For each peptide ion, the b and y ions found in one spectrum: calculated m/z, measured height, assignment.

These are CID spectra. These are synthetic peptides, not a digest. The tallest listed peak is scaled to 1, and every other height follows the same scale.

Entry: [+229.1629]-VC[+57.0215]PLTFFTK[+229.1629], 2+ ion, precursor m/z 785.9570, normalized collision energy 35
329.239 : 0.390 (b1)
376.276 : 0.410 (y1)
477.323 : 0.220 (y2)
489.269 : 0.740 (b2)
541.826 : 0.030 (y7^2)
586.322 : 0.050 (b3)
621.841 : 0.100 (y8^2)
624.392 : 0.350 (y3)
699.406 : 0.240 (b4)
771.460 : 0.360 (y4)
800.454 : 0.170 (b5)
872.508 : 0.340 (y5)
947.522 : 0.160 (b6)
985.592 : 0.080 (y6)
1082.645 : 1.000 (y7)
1094.591 : 0.130 (b7)
1195.638 : 0.160 (b8)
1242.675 : 0.630 (y8)

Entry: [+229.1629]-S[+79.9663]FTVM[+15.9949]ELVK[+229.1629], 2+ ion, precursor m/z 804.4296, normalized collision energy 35
359.239 : 0.041 (y4^2)
376.276 : 1.000 (y1)
397.169 : 0.289 (b1)
475.344 : 0.371 (y2)
532.815 : 0.010 (y7^2)
544.237 : 0.052 (b2)
588.428 : 0.484 (y3)
606.349 : 0.021 (y8^2)
645.285 : 0.072 (b3)
717.471 : 0.381 (y4)
744.353 : 0.155 (b4)
864.506 : 0.433 (y5)
891.388 : 0.165 (b5)
963.575 : 0.196 (y6)
1020.431 : 0.186 (b6)
1064.622 : 0.227 (y7)
1133.515 : 0.144 (b7)
1211.691 : 0.351 (y8)
1232.583 : 0.392 (b8)

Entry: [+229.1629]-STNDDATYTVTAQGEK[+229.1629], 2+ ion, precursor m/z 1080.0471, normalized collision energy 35
376.276 : 0.180 (y1)
418.250 : 0.020 (b2)
505.318 : 0.080 (y2)
532.293 : 0.050 (b3)
562.340 : 0.200 (y3)
647.320 : 0.590 (b4)
690.398 : 0.210 (y4)
761.435 : 0.280 (y5)
762.347 : 1.000 (b5)
833.384 : 0.190 (b6)
862.483 : 0.440 (y6)
921.950 : 0.030 (y15^2)
934.432 : 0.160 (b7)
961.552 : 0.220 (y7)
1062.599 : 0.690 (y8)
1097.495 : 0.120 (b8)
1198.542 : 0.220 (b9)
1225.663 : 0.200 (y9)
1297.611 : 0.120 (b10)
1326.710 : 0.220 (y10)
1397.747 : 0.620 (y11)
1398.659 : 0.300 (b11)
1469.696 : 0.060 (b12)
1512.774 : 0.380 (y12)
1597.754 : 0.090 (b13)
1627.801 : 0.020 (y13)
1654.776 : 0.030 (b14)
1741.844 : 0.010 (y14)
1783.818 : 0.090 (b15)
1842.892 : 0.030 (y15)

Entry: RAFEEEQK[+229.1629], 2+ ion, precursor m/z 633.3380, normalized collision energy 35
228.146 : 0.014 (b2)
375.214 : 0.139 (b3)
376.276 : 0.292 (y1)
381.674 : 0.042 (b6^2)
445.704 : 0.028 (b7^2)
446.235 : 0.014 (y5^2)
504.334 : 1.000 (y2)
519.769 : 0.056 (y6^2)
555.287 : 0.208 (y7^2)
633.299 : 0.014 (b5)
762.419 : 0.653 (y4)
890.400 : 0.125 (b7)
891.462 : 0.153 (y5)
1038.531 : 0.125 (y6)
1109.568 : 0.458 (y7)

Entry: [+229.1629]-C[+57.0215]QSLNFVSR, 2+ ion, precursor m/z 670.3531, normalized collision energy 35
254.648 : 0.010 (y4^2)
262.151 : 0.090 (y2)
361.219 : 0.100 (y3)
390.201 : 0.380 (b1)
475.756 : 0.100 (y8^2)
508.288 : 0.150 (y4)
518.259 : 0.320 (b2)
605.291 : 0.470 (b3)
622.331 : 0.220 (y5)
718.376 : 0.350 (b4)
735.415 : 0.260 (y6)
822.447 : 0.510 (y7)
832.418 : 1.000 (b5)
950.505 : 0.680 (y8)
979.487 : 0.820 (b6)
1078.555 : 0.610 (b7)
1165.587 : 0.490 (b8)

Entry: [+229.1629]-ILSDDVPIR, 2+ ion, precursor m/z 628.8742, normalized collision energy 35
288.203 : 0.010 (y2)
343.254 : 0.070 (b1)
385.256 : 0.040 (y3)
456.338 : 0.040 (b2)
457.751 : 0.040 (y8^2)
484.324 : 1.000 (y4)
543.370 : 0.030 (b3)
599.351 : 0.200 (y5)
658.397 : 0.220 (b4)
773.424 : 0.850 (b5)
801.410 : 0.040 (y7)
872.493 : 0.120 (b6)
914.494 : 0.100 (y8)
1082.630 : 0.040 (b8)

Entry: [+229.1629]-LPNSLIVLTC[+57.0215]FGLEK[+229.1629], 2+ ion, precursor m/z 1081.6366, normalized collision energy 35
343.254 : 0.430 (b1)
376.276 : 0.350 (y1)
505.318 : 0.210 (y2)
542.289 : 0.010 (y7^2)
554.350 : 0.090 (b3)
618.402 : 0.130 (y3)
641.382 : 0.270 (b4)
648.365 : 0.040 (y9^2)
675.424 : 0.450 (y4)
754.466 : 0.660 (b5)
761.449 : 0.010 (y11^2)
822.492 : 0.420 (y5)
861.987 : 0.020 (y13^2)
867.550 : 0.910 (b6)
910.513 : 0.130 (y14^2)
966.619 : 0.970 (b7)
982.523 : 0.570 (y6)
1083.571 : 0.160 (y7)
1180.750 : 0.200 (b9)
1196.655 : 1.000 (y8)
1295.723 : 0.970 (y9)
1340.781 : 0.040 (b10)
1408.807 : 0.480 (y10)
1487.849 : 0.070 (b11)
1521.891 : 0.120 (y11)
1544.871 : 0.060 (b12)
1608.923 : 0.070 (y12)
1657.955 : 0.070 (b13)
1722.966 : 0.020 (y13)
1786.997 : 0.120 (b14)
1820.019 : 0.750 (y14)

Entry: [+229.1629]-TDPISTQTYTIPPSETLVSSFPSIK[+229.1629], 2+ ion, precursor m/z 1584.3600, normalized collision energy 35
446.245 : 0.030 (b2)
656.382 : 0.030 (b4)
673.445 : 0.130 (y4)
743.414 : 0.010 (b5)
820.513 : 0.040 (y5)
844.461 : 0.030 (b6)
907.545 : 0.040 (y6)
972.520 : 0.040 (b7)
994.577 : 0.110 (y7)
1073.568 : 0.070 (b8)
1093.646 : 0.030 (y8)
1206.729 : 0.020 (y9)
1236.631 : 0.120 (b9)
1256.673 : 0.010 (y21^2)
1307.777 : 0.050 (y10)
1337.679 : 0.200 (b10)
1450.763 : 0.420 (b11)
1523.852 : 0.070 (y12)
1547.815 : 0.020 (b12)
1620.905 : 0.030 (y13)
1717.957 : 1.000 (y14)
1831.041 : 0.040 (y15)
1932.089 : 0.030 (y16)

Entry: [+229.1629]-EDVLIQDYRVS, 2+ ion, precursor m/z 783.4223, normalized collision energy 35
320.158 : 0.070 (y5^2)
359.213 : 0.030 (b1)
474.240 : 0.220 (b2)
524.283 : 0.830 (y4)
573.308 : 0.090 (b3)
639.310 : 0.050 (y5)
681.367 : 0.400 (b9^2)
686.392 : 0.190 (b4)
730.901 : 0.180 (b10^2)
767.368 : 0.030 (y6)
799.476 : 0.130 (b5)
880.452 : 0.040 (y7)
927.535 : 0.080 (b6)
993.536 : 0.060 (y8)
1042.562 : 1.000 (b7)
1092.605 : 0.180 (y9)
1205.625 : 0.010 (b8)
1207.632 : 0.040 (y10)

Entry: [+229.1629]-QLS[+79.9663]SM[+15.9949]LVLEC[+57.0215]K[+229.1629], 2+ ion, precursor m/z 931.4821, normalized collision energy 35
358.229 : 0.410 (b1)
376.276 : 0.620 (y1)
471.313 : 0.310 (b2)
536.306 : 0.620 (y2)
569.314 : 0.020 (y7^2)
612.830 : 0.050 (y8^2)
638.311 : 0.050 (b3)
665.349 : 0.360 (y3)
696.329 : 0.060 (y9^2)
725.343 : 0.100 (b4)
752.871 : 0.040 (y10^2)
778.433 : 0.910 (y4)
872.379 : 0.190 (b5)
877.501 : 1.000 (y5)
985.463 : 0.170 (b6)
990.586 : 0.280 (y6)
1084.531 : 0.360 (b7)
1137.621 : 0.070 (y7)
1197.615 : 0.220 (b8)
1224.653 : 0.560 (y8)
1326.658 : 0.130 (b9)
1391.651 : 0.150 (y9)
1486.688 : 0.270 (b10)
1504.735 : 0.030 (y10)

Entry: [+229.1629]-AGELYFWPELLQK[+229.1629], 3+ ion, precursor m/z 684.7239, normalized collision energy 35
252.671 : 0.013 (y2^2)
301.207 : 0.025 (b1)
309.213 : 0.013 (y3^2)
365.755 : 0.038 (y4^2)
376.276 : 0.637 (y1)
430.276 : 0.050 (y5^2)
478.803 : 0.775 (y6^2)
487.271 : 0.113 (b3)
504.334 : 1.000 (y2)
571.842 : 0.363 (y7^2)
600.355 : 0.100 (b4)
617.418 : 0.538 (y3)
645.376 : 0.138 (y8^2)
726.908 : 0.013 (y9^2)
730.502 : 0.113 (y4)
763.419 : 0.188 (b5)
783.450 : 0.013 (y10^2)
859.545 : 0.062 (y5)
910.487 : 0.525 (b6)
956.598 : 0.350 (y6)
1096.567 : 0.763 (b7)
1322.662 : 0.062 (b9)
1435.746 : 0.025 (b10)

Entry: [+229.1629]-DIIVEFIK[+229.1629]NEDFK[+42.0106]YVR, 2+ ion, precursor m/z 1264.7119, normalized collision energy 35
437.251 : 0.060 (y3)
458.281 : 0.140 (b2)
571.365 : 0.220 (b3)
607.356 : 0.030 (y4)
670.434 : 0.160 (b4)
735.401 : 0.020 (y9^2)
754.425 : 1.000 (y5)
791.943 : 0.020 (y10^2)
799.476 : 0.240 (b5)
830.490 : 0.040 (b10^2)
865.477 : 0.170 (y11^2)
869.452 : 0.200 (y6)
888.003 : 0.070 (b11^2)
929.999 : 0.030 (y12^2)
946.545 : 0.170 (b6)
961.537 : 0.020 (b12^2)
979.533 : 0.060 (y13^2)
998.494 : 0.060 (y7)
1036.075 : 0.050 (y14^2)
1046.590 : 0.100 (b13^2)
1059.629 : 0.120 (b7)
1092.617 : 0.820 (y15^2)
1112.537 : 0.210 (y8)
1128.122 : 0.080 (b14^2)
1177.656 : 0.140 (b15^2)
1416.887 : 0.120 (b8)
1469.795 : 0.290 (y9)
1530.930 : 0.050 (b9)
1582.879 : 0.130 (y10)
1659.972 : 0.130 (b10)
1729.948 : 0.210 (y11)
1774.999 : 0.640 (b11)
1858.990 : 0.240 (y12)
1922.068 : 0.020 (b12)
1958.058 : 0.100 (y13)